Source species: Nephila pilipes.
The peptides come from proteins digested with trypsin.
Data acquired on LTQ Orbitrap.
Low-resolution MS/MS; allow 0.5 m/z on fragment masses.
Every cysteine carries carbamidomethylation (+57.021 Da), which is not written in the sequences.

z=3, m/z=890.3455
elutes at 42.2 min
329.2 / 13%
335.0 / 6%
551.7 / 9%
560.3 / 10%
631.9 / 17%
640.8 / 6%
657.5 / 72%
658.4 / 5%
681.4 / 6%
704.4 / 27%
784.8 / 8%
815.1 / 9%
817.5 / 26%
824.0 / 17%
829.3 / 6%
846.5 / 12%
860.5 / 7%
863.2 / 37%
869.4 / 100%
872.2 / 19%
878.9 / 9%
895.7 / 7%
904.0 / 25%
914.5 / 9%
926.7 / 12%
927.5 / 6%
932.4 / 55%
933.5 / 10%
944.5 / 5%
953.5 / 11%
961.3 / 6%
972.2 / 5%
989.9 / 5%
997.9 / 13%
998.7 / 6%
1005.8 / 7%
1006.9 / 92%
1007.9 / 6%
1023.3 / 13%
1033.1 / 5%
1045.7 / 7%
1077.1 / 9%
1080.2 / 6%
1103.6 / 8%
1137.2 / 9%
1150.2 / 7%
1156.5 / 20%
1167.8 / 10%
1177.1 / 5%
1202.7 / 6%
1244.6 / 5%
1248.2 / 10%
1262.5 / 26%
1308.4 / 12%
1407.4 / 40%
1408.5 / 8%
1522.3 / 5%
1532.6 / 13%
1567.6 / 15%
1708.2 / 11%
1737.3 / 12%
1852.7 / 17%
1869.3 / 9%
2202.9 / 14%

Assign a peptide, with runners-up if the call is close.
NGGQCSCVCGGGNVCGIDCPPQCR (high, 99%)

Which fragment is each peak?
y2: 335.0
y4: 560.3
y5: 657.5
y6: 817.5
y7: 932.4
y9++: 551.7
y10: 1262.5
y10++: 631.9
y11++: 681.4
y13: 1532.6
y15++: 824.0
y16++: 904.0
y17++: 953.5
y19++: 1077.1
b8: 863.2
b9: 1023.3
b10: 1080.2
b11: 1137.2
b13: 1308.4
b14: 1407.4
b14++: 704.4
b15: 1567.6
b15++: 784.8
b17++: 869.4
b18: 1852.7
b18++: 926.7
b19++: 1006.9
b22++: 1167.8
b23++: 1248.2
y10-H2O: 1244.6
y17-H2O++: 944.5
b17-H2O++: 860.5
b19-H2O++: 997.9
y5++ or a4: 329.2
y15-H2O++ or y15-NH3++: 815.1
y5 iso1: 658.4
y7 iso1: 933.5
b14 iso1: 1408.5

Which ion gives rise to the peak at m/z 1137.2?
Peak at m/z 1137.2, assigned b11: the first 11 residues (NGGQCSCVCGG), charge 1+.

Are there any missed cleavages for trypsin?
There are none.

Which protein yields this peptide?
Spider silk-constituting element SpiCE-NMa2A5 (SpiCE-NMa2A5, A0A8X6USZ9), residues 70 to 93.